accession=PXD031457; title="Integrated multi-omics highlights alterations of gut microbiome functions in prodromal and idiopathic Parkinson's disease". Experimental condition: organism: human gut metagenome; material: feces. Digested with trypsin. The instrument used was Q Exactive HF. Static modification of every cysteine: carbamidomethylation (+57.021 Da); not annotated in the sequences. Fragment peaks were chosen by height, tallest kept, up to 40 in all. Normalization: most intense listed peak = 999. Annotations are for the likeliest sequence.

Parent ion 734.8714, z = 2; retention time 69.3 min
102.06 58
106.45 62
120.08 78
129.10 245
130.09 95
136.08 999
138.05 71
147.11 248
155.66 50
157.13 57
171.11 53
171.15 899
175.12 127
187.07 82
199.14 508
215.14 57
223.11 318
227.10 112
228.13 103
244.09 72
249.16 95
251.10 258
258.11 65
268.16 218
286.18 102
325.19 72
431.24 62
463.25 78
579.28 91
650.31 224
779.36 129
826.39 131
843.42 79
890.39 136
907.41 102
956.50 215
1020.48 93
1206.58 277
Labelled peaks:
y1+ +K 147.11
y5+ 579.28
y6+ +A 650.31
y7+ +E 779.36
y8+ +Q 907.41
y9+ +L 1020.48
b2+ +VV 199.14
b3+ +S 286.18
y1-H2O+ 129.10
y1-NH3+ 130.09
y8-CH4SO+ 843.42
y8-NH3+ 890.39
y9-CH4SO+ 956.50
b3-H2O+ 268.16
a2+ 171.15
SY-CO internal 223.11
SY internal 251.10
QE internal 258.11
VSYL internal 463.25
imm E 102.06
imm Y 136.08
Rank 1: VVSYLQEAGM[Oxidation]EVK (99%)
Calculated monoisotopic mass: 1467.7279 Da; Precursor error: +0.2 ppm; Share of listed intensity explained: 77%; Bond coverage: 8 of 12; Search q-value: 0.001; Observed mass: 1467.728 Da; Order not shown by the fragments: G9-V12